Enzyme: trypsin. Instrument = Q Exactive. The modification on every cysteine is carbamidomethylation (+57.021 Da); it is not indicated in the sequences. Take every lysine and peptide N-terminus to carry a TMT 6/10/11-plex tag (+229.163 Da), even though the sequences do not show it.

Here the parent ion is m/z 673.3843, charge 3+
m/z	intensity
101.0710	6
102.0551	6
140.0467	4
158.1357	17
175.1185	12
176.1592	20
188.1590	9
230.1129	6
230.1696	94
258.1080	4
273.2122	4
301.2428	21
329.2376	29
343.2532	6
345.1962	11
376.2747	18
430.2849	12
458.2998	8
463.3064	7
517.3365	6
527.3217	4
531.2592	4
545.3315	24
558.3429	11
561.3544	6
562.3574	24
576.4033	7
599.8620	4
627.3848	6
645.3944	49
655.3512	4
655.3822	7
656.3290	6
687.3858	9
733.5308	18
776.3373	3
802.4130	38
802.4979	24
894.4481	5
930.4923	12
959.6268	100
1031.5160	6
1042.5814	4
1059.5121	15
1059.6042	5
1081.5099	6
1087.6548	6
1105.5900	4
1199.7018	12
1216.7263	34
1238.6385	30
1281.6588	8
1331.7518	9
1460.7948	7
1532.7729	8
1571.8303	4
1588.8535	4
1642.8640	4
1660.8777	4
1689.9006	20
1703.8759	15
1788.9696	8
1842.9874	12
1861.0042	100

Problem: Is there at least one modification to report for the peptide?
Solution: Negative.

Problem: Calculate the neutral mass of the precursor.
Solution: Mass (neutral) 2017.131 Da, computed as (m/z − 1.00728) × 3.

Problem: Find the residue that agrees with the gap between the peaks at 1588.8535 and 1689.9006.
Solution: Spacing 101.0471 -> threonine (T), residue mass 101.0477.

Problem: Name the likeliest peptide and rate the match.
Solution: VTQEDQEPEKK
Assignment confidence: very strong

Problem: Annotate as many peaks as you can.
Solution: 959.6268 is y4; 230.1696 is tag ion; 802.4130 is b5; 1216.7263 is y6; 329.2376 is b1; 301.2428 is a1; 1689.9006 is y10; 733.5308 is y2; 376.2747 is y1; 1059.5121 is b7; 1199.7018 is y6-NH3; 430.2849 is b2; 558.3429 is b3; 687.3858 is b4; 1331.7518 is y7; 1460.7948 is y8; 1031.5160 is a7; 102.0551 is E immonium; 101.0710 is Q immonium; 1642.8640 is b10; 1571.8303 is y9-NH3; 1588.8535 is y9; 599.8620 is y6-H2O++

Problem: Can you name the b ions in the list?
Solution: b1, b2, b3, b4, b5, b7 and b10.

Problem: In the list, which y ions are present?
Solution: y1, y2, y4, y6, y7, y8, y9 and y10.

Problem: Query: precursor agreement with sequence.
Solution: Taking 673.3839 as the calculated m/z, the error equals +0.5 ppm.